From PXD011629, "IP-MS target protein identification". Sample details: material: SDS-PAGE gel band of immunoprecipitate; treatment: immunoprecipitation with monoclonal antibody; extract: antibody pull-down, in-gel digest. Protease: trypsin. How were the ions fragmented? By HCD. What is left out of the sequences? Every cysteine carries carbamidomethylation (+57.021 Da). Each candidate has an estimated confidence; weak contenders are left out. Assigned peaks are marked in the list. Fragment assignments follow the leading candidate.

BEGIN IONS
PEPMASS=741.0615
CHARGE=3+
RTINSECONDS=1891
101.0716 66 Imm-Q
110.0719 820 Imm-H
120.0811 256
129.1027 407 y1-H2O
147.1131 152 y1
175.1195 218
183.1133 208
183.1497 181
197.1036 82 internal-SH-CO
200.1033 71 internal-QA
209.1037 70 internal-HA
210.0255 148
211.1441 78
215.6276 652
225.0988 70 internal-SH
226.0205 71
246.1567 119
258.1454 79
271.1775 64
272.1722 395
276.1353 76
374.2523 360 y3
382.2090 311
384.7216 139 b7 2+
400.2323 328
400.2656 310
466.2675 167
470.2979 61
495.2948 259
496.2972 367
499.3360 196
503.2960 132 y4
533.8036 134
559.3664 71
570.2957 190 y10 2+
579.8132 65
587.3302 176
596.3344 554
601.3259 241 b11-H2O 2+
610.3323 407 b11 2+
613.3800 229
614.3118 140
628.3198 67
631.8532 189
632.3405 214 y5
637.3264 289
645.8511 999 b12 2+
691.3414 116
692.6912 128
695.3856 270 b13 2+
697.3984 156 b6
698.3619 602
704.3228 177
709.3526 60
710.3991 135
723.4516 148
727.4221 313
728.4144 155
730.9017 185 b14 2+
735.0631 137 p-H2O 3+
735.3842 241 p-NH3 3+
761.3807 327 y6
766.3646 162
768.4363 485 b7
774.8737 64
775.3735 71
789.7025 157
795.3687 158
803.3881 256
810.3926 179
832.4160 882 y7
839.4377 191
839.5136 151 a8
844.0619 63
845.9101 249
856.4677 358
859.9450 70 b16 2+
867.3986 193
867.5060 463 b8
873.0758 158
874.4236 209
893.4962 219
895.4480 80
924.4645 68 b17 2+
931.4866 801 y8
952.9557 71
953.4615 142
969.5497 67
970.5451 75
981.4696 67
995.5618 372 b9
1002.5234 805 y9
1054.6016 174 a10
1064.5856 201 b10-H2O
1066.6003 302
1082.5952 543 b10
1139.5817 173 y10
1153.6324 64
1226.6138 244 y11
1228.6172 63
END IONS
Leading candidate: LRGIEQAVQSHAVAEEEARK, 0.99
Modifications: none
Monoisotopic mass: 2220.1611 Da
Error: +0.7 ppm
Matched intensity: 48%
Backbone bonds with an ion: 13 of 19
Source protein: MICOS complex subunit MIC60 (IMMT, Q16891)
Order not fixed by the main ion series: L1-Q6, A18-R19